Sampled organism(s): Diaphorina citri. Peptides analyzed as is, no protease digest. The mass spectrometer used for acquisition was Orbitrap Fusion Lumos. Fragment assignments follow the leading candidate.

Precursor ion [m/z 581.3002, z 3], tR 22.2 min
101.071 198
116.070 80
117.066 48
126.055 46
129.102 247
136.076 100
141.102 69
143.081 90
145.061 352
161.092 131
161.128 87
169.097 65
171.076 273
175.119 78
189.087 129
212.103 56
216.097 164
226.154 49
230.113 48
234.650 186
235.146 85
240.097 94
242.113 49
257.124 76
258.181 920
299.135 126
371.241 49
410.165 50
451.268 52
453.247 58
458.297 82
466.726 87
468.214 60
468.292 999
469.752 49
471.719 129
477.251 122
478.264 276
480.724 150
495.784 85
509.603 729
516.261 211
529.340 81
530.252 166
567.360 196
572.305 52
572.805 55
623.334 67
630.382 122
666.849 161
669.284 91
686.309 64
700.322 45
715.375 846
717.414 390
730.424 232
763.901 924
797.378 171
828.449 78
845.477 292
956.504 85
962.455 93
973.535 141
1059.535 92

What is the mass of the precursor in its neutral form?
The m/z less the proton mass (1.00728), all multiplied by 3, is 1740.879 Da.

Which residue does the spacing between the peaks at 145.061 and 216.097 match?
The gap comes to 71.036. The residue that fits is alanine (A), residue mass 71.037.

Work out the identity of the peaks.
175.119,y1 +R
371.241,y3 +PV
468.292,y4 +P
234.650,y4 2+
567.360,y5 +V
730.424,y6 +Y
623.334,y12 2+
666.849,y13 2+ +S
715.375,y14 2+ +P
763.901,y15 2+ +P
509.603,y15 3+
145.061,b2 +SG
216.097,b3 +A
451.268,y4-NH3
117.066,a2
141.102,internal AP-CO
169.097,internal AP
242.113,internal PSG
136.076,imm(Y)

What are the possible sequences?
SGAPPSGESGGKYVPPVR [0.99]